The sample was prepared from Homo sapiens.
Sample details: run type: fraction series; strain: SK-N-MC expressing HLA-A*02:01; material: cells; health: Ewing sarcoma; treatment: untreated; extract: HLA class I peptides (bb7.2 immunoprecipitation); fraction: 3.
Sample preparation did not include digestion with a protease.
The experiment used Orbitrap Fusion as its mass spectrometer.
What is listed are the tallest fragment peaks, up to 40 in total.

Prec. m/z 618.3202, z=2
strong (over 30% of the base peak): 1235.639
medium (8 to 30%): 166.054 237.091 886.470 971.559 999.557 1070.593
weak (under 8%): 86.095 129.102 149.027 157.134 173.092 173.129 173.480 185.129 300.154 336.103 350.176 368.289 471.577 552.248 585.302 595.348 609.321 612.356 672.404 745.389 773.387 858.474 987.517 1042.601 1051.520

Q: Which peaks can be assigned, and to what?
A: y1 +M(ox) (166.054), y2 +A (237.091), y3 +L (350.176), y9 (1051.520), b2 +AL (185.129), b3 +D (300.154), b5 +ER (585.302), b7 +ST (773.387), b8 +I (886.470), b9 +L (999.557), b10 +A (1070.593), y2-64 (173.092), y9-64 (987.517), a2 (157.134), a7 (745.389), a8 (858.474), a9 (971.559), a10 (1042.601), parent-18^2 (609.321), parent (1235.639), immonium L/I (86.095)

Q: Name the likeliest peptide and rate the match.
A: ALDERSTILAM(ox) (prob. 99%)

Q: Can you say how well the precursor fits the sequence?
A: Theoretical m/z 618.3186; mass error +2.5 ppm.